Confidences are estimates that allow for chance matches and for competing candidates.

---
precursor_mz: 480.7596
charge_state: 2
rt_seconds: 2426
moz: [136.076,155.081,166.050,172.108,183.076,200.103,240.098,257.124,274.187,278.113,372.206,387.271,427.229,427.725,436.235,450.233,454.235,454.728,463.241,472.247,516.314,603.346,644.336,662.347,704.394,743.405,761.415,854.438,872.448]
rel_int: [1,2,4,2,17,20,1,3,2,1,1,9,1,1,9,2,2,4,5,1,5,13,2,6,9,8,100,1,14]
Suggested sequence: AQGTSELRV (prob. 0.99)
Modified residues: none
Elemental formula: C39H69N13O15
Monoisotopic mass: 959.5036 Da
Precursor mass error: +1.1 ppm
Source protein: Ficolin-2 (FCN2, Q15485)
Taxon: Homo sapiens
Neutral mass: 959.505 Da
Residues the ladder does not order: A1-Q2, R8-V9
Interpreted peaks: 172.108 = a2 | 183.076 = b2-NH3 | 200.103 = b2 | 240.098 = b3-NH3 | 257.124 = b3 | 274.187 = y2 | 372.206 = y7-H2O^2 | 387.271 = y3 | 436.235 = y8-H2O^2 | 472.247 = parent-NH3^2 | 516.314 = y4 | 603.346 = y5 | 704.394 = y6 | 743.405 = y7-H2O | 761.415 = y7 | 872.448 = y8-NH3

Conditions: The sample originates from Homo sapiens. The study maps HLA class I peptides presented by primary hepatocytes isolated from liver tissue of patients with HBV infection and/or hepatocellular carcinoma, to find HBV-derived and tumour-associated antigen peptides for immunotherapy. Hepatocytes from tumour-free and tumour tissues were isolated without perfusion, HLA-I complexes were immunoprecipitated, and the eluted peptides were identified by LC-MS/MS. Sample conditions: extract: HLA-I bound peptides (immunoprecipitation). The samples were not digested with a protease. Fragmentation was carried out by HCD, with Orbitrap Fusion Lumos as the instrument.